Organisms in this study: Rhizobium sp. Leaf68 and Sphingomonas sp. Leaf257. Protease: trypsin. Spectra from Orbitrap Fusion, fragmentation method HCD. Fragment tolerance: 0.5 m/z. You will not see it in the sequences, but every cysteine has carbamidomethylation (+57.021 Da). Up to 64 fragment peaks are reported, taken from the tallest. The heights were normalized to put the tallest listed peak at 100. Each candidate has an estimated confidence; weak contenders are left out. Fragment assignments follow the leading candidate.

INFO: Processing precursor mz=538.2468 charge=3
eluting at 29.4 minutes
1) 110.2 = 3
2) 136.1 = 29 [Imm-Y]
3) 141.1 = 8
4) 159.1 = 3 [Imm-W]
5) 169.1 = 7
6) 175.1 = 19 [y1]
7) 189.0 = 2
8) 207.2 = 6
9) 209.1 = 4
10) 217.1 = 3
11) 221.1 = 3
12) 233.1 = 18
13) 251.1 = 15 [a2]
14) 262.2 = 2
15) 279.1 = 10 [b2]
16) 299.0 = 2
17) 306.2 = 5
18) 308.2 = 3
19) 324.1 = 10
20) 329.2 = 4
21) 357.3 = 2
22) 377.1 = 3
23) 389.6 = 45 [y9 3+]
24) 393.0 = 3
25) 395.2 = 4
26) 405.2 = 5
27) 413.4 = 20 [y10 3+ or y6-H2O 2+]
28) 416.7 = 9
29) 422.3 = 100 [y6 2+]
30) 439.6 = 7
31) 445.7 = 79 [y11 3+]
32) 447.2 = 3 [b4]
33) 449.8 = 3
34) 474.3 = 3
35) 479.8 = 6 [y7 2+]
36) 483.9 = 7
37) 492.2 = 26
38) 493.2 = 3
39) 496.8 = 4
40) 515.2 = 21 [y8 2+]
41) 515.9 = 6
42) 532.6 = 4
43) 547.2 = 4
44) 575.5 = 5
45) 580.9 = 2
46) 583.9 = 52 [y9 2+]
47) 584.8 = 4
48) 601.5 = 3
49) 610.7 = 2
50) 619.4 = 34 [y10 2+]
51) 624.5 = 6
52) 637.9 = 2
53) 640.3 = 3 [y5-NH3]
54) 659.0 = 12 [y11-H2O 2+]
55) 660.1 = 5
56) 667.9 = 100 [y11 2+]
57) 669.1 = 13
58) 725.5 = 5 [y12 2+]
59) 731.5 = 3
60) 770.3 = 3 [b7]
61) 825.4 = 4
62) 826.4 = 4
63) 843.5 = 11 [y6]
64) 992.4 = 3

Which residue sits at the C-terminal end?
Arginine [R].

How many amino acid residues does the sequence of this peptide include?
13 residues long.

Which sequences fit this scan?
YDPAHADWPNRDR
Reliability: secure, 99%